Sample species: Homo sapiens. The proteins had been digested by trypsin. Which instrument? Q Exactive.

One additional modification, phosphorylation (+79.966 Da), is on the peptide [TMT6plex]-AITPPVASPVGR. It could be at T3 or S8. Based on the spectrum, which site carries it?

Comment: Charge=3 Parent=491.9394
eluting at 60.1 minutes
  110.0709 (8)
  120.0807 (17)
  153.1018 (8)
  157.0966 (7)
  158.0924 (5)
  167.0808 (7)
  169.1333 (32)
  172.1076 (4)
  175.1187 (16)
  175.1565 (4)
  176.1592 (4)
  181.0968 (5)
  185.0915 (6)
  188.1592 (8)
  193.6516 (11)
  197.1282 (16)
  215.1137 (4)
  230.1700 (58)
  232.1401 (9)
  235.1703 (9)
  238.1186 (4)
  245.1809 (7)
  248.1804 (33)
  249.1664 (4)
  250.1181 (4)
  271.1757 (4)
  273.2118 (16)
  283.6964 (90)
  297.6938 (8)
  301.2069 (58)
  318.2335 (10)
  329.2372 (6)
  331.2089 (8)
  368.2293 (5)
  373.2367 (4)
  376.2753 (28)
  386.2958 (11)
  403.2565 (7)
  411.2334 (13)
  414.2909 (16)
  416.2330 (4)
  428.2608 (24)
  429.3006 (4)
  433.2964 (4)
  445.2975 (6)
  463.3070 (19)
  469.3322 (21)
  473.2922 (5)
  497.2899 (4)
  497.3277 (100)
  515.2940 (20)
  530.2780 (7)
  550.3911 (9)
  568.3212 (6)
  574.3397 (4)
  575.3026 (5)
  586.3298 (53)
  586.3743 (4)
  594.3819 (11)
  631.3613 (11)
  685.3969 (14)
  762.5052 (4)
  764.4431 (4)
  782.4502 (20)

Agreement with y5+ at 515.2940, y6+ at 586.3298 and y8+ at 782.4502 is found for T3 but not for S8. The peptide is [TMT6plex]-AIT[Phospho]PPVASPVGR, with the modification on T3.

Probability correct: 99%
Peak labels:
m/z 497.3277: b3-H3PO4+
m/z 230.1700: tag ion
m/z 301.2069: b1+
m/z 586.3298: y6+
m/z 169.1333: int PV-CO
m/z 428.2608: y4+
m/z 782.4502: y8+
m/z 515.2940: y5+
m/z 175.1187: y1+
m/z 273.2118: a1+
m/z 414.2909: b2+
m/z 197.1282: int PV
m/z 685.3969: y7+
m/z 411.2334: y4-NH3+
m/z 386.2958: a2+
m/z 594.3819: b4-H3PO4+
m/z 232.1401: y2+
m/z 331.2089: y3+
m/z 167.0808: int SP-H2O
m/z 157.0966: int VG
m/z 568.3212: y6-H2O+
m/z 185.0915: int SP
m/z 158.0924: y1-NH3+
m/z 215.1137: y2-NH3+
m/z 764.4431: y8-H2O+